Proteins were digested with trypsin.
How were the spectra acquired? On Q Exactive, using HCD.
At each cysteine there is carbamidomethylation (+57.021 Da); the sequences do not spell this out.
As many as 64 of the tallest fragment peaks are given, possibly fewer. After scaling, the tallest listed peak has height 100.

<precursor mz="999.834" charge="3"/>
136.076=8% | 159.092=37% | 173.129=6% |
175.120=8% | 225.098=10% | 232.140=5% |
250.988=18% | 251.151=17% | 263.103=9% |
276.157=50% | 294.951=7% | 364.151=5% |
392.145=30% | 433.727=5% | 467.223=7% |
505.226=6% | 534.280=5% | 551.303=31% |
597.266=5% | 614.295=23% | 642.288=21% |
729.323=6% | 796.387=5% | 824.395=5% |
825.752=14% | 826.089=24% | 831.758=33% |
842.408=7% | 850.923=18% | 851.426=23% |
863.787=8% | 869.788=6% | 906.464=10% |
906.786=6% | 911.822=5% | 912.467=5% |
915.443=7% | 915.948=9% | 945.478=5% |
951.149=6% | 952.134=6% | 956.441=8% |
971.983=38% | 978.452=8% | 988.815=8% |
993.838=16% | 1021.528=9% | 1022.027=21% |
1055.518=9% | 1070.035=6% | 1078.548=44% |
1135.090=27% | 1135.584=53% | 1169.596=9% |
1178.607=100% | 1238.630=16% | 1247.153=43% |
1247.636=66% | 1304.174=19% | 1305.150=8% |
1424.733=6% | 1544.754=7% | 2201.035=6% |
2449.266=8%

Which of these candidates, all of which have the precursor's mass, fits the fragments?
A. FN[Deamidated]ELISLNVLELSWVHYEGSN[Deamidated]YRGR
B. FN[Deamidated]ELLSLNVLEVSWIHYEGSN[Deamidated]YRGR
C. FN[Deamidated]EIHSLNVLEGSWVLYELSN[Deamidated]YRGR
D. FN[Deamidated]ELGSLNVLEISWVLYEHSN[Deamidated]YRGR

FN[Deamidated]EIHSLNVLEGSWVLYELSN[Deamidated]YRGR, candidate C.

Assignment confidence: 98%
Annotation: immonium Y (136.076); immonium W (159.092); y1 (175.120); int. HS (225.098); y2 (232.140); int. IH (251.151); b2 (263.103); y4++ (276.157); a3 (364.151); b3 (392.145); y7++ (433.727); int. EIHS (467.223); b4 (505.226); y4-NH3 (534.280); y4 (551.303); a5 (614.295); b5 (642.288); b6 (729.323); b7-H2O (824.395); b7 (842.408); y14++ (850.923); y14++ isotope (851.426); y23+++ (912.467); y15++ (915.443); y15++ isotope (915.948); b8 (956.441); y16++ (971.983); y8-NH3 (978.452); precursor-H2O+++ (993.838); y17++ (1021.528); b9 (1055.518); y18-NH3++ (1070.035); y18++ (1078.548); y19++ (1135.090); y19++ isotope (1135.584); y20-H2O++ (1169.596); y20++ (1178.607); y21-NH3++ (1238.630); y21++ (1247.153)